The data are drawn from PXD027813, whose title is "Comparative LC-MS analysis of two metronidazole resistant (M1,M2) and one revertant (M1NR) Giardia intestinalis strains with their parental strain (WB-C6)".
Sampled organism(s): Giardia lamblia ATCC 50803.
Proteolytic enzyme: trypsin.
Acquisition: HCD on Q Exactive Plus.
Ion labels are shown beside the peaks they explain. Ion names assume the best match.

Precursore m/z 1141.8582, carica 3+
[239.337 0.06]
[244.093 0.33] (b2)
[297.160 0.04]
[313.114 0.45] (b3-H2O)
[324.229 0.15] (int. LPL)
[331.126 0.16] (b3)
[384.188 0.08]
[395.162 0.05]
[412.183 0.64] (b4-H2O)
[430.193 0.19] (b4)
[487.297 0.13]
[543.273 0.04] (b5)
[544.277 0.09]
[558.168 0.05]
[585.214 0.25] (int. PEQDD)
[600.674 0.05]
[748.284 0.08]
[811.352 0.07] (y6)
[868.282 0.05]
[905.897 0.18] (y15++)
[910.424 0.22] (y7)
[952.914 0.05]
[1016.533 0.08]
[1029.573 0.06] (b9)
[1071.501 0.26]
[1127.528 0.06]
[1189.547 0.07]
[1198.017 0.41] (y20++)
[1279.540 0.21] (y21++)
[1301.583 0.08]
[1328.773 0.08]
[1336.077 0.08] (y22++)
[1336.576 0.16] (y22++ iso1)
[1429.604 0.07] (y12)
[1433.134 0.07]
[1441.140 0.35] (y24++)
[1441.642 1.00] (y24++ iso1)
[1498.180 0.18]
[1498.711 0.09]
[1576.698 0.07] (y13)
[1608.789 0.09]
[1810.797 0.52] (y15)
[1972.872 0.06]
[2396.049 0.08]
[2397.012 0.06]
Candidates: {"DQSVLPLLYPEQDDPHFEGFADVC(cam)QAYNR": "good, 90%"}
Error: +0.4 ppm
Bonds covered: 12 of 28
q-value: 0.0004
Protein match: Copine I (GL50803_008903, A8BCG1)
Organism: Giardia intestinalis
Measured neutral mass: 3422.553 Da